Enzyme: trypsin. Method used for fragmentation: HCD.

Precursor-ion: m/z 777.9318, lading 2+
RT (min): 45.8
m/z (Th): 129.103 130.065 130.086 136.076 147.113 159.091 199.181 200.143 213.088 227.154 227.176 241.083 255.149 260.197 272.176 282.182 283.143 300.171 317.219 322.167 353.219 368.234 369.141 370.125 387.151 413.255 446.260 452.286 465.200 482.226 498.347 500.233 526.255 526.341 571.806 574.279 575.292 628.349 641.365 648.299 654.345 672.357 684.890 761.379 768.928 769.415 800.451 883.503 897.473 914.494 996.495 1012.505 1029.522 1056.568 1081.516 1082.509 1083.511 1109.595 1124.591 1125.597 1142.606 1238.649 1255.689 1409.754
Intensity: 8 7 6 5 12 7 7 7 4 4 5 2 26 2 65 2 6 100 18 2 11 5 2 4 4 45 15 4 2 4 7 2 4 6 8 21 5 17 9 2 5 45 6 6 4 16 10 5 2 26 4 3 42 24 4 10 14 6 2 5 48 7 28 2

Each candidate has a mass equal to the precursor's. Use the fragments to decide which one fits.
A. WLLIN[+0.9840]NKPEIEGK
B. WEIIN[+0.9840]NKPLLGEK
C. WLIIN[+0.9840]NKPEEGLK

C = WLIIN[+0.9840]NKPEEGLK. Matched b and y fragment ions: 18 for A, 4 for B and 20 for C.

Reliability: confident, 99%
Ions assigned: 147.11 -> y1 | 260.20 -> y2 | 317.22 -> y3 | 446.26 -> y4 | 672.36 -> y6 | 800.45 -> y7 | 914.49 -> y8 | 1029.52 -> y9 | 1142.61 -> y10 | 571.81 -> y10^2 | 1255.69 -> y11 | 628.35 -> y11^2 | 684.89 -> y12^2 | 300.17 -> b2 | 413.26 -> b3 | 526.34 -> b4 | 641.37 -> b5 | 883.50 -> b7 | 1109.60 -> b9 | 1238.65 -> b10 | 129.10 -> y1-H2O | 130.09 -> y1-NH3 | 654.35 -> y6-H2O | 897.47 -> y8-NH3 | 1124.59 -> y10-H2O | 272.18 -> a2 | 498.35 -> a4 | 768.93 -> precursor-H2O^2 | 769.42 -> precursor-NH3^2 | 199.18 -> LI-CO internal | 227.18 -> LI internal | 526.26 -> PEEGL internal | 159.09 -> Imm-W